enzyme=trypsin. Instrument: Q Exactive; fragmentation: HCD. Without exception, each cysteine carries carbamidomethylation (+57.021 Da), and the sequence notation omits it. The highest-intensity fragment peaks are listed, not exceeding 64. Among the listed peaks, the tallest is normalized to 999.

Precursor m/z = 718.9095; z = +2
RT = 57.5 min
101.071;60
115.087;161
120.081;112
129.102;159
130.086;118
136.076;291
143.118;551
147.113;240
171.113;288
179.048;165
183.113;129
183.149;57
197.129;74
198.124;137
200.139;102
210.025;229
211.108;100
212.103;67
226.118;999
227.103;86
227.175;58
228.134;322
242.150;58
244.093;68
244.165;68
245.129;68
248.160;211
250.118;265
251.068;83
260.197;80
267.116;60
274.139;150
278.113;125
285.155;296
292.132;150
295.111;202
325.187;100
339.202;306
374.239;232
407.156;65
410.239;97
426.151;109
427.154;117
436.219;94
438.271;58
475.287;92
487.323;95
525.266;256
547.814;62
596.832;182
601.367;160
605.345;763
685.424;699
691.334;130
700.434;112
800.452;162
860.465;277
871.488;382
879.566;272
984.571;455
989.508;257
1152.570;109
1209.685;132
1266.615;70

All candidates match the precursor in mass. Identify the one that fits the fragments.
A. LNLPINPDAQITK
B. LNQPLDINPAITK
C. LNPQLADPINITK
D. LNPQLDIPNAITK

Best fit: C
Ion types: b and y; matched: 6 for A, 7 for B, 11 for C and 8 for D.

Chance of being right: 99%
Annotated peaks: 605.35 is y11++, 685.42 is y6, 984.57 is y9, 871.49 is y8, 228.13 is b2, 339.20 is internal PQL, 525.27 is internal PQLAD, 147.11 is y1, 248.16 is y2, 596.83 is y11-NH3++, 800.45 is y7, 129.10 is y1-H2O, 1209.69 is y11, 130.09 is y1-NH3, 200.14 is a2, 211.11 is b2-NH3, 325.19 is b3, 410.24 is internal PQLA, 436.22 is b4-NH3, 475.29 is y4, 547.81 is y10-H2O++, 101.07 is imm. Q, 438.27 is internal PINI
Apparently also in the isolation window: GINYECVNINLK [z=2] - 171.11 is b2, 260.20 is y2, 285.16 is b3, 374.24 is y3, 487.32 is y4, 601.37 is y5, 700.43 is y6, 860.47 is y7, 989.51 is y8, 1152.57 is y9, 1266.62 is y10